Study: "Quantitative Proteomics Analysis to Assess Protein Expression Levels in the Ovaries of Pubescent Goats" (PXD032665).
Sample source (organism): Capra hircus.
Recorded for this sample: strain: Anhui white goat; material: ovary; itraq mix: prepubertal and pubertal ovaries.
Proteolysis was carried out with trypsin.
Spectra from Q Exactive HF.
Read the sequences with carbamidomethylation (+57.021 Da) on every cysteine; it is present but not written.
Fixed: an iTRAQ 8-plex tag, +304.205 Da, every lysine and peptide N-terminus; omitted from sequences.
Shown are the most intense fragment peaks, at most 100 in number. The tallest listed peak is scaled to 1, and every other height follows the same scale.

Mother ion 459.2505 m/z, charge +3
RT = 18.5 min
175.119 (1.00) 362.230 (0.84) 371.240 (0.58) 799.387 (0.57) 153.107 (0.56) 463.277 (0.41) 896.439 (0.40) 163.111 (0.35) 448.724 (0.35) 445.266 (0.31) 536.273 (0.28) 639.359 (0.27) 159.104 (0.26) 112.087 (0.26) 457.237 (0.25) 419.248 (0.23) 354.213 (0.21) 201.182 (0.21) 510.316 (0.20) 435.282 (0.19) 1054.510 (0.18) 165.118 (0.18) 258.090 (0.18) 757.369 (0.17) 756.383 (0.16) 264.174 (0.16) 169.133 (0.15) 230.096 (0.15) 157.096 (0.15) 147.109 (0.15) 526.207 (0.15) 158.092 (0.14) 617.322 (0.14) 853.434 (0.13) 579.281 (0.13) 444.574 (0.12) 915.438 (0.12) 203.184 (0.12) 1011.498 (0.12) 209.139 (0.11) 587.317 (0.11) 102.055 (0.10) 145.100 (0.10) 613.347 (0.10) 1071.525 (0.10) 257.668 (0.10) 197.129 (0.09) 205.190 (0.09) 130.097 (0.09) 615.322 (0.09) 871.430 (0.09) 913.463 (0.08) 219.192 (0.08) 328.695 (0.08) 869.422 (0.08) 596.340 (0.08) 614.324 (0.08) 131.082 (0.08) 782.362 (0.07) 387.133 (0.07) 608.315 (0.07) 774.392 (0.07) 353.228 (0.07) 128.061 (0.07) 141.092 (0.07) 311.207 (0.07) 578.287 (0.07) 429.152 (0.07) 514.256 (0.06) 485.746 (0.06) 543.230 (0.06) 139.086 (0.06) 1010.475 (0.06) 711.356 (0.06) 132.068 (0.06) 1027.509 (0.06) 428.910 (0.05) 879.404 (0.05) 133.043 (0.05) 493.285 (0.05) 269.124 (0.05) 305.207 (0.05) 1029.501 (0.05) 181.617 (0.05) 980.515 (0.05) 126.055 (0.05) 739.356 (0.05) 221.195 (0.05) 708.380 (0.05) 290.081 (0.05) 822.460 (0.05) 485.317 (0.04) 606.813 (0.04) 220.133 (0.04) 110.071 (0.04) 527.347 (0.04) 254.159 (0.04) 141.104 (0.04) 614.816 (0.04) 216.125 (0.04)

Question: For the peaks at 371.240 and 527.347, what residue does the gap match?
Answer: It works out to 156.107, which fits arginine (R) (residue mass 156.101).

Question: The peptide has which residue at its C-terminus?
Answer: Arginine (R)

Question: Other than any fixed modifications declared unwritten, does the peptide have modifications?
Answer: No, there is none to report.

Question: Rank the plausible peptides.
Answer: GTPCERPVR
Conf.: 0.99

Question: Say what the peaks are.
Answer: y1 = 175.119, y3 = 371.240, y4 = 527.347, y4++ = 264.174, y5++ = 328.695, y7 = 913.463, y7++ = 457.237, b1 = 362.230, b2 = 463.277, y1-NH3 = 158.092, y3-H2O = 353.228, y3-NH3 = 354.213, y4-NH3 = 510.316, y5-NH3 = 639.359, y6-NH3 = 799.387, y7-NH3 = 896.439, y7-NH3++ = 448.724, b2-H2O = 445.266, a2 = 435.282, internal-PV-CO = 169.133, internal-PV = 197.129, internal-PC-CO = 230.096, internal-RP = 254.159, internal-PC = 258.090, internal-CE = 290.081, internal-PCE = 387.133, internal-PCER = 543.230, internal-PCERPV = 739.356, imm. E = 102.055, imm. R-NH3 = 112.087, imm. C(cam) = 133.043

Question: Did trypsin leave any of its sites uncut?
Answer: None were missed.

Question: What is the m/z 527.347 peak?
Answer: The ion observed at m/z 527.347 is y4. It represents the last 4 residues (RPVR), charge 1+.